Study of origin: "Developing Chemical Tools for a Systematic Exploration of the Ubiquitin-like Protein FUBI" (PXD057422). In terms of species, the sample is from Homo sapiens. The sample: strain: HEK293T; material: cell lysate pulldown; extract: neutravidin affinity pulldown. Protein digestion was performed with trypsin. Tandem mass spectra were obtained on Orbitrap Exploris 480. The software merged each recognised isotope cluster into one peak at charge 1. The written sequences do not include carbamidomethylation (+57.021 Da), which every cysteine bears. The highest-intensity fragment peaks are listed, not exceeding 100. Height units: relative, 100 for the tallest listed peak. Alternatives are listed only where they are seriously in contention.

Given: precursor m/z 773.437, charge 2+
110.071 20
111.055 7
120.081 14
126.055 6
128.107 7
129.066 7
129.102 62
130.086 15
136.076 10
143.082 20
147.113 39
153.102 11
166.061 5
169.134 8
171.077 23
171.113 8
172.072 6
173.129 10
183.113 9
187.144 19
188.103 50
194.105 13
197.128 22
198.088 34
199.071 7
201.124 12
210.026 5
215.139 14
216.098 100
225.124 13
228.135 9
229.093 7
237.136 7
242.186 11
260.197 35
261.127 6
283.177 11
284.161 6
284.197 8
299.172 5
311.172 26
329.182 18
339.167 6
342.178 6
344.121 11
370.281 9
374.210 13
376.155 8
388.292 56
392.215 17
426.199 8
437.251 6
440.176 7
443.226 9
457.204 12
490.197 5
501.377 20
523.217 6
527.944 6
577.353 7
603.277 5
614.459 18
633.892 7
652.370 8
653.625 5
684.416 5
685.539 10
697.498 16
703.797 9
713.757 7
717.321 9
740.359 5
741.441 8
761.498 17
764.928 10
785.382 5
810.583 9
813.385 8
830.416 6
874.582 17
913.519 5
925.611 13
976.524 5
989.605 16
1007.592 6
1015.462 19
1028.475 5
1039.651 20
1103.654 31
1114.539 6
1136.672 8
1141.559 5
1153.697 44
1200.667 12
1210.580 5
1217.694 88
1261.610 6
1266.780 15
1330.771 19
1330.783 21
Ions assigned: [(147.11, "y1 +K"), (260.20, "y2 +L"), (388.29, "y3 +K"), (501.38, "y4 +I"), (614.46, "y5 +L"), (761.50, "y6 +M(+15.99)"), (874.58, "y7 +I"), (989.61, "y8 +D"), (1103.65, "y9 +N"), (1217.69, "y10 +N"), (1330.77, "y11 +L"), (216.10, "b2 +NT"), (329.18, "b3 +L"), (443.23, "b4 +N"), (785.38, "b7 +NDI"), (129.10, "y1-H2O"), (130.09, "y1-NH3"), (242.19, "y2-H2O"), (370.28, "y3-H2O"), (697.50, "y6-CH4SO"), (810.58, "y7-CH4SO"), (925.61, "y8-CH4SO"), (1039.65, "y9-CH4SO"), (1153.70, "y10-CH4SO"), (1200.67, "y10-NH3"), (1266.78, "y11-CH4SO"), (198.09, "b2-H2O"), (199.07, "b2-NH3"), (311.17, "b3-H2O"), (426.20, "b4-NH3"), (1028.48, "b9-NH3"), (1141.56, "b10-NH3"), (188.10, "a2"), (741.44, "p-CH4SO++"), (764.93, "p-NH3++"), (187.14, "internal TL-CO"), (197.13, "internal TL-H2O"), (215.14, "internal TL"), (228.14, "internal LN"), (229.09, "internal NN"), (261.13, "internal IM(+15.99)"), (342.18, "internal LNN"), (344.12, "internal NND"), (374.21, "internal IM(+15.99)L"), (376.16, "internal DIM(+15.99)"), (457.20, "internal LNND"), (490.20, "internal NDIM(+15.99)")]
Peptide matches:
- NTLNNDIM(+15.99)LIKLK (confidence 0.99)
Modified residues: oxidation on M8
Calculated monoisotopic mass: 1544.8596 Da
Share of listed intensity explained: 68%
Bonds covered: 11 of 12
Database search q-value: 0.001
From protein: Serine protease 1 (PRSS1, P00760)
Protein positions: 102-114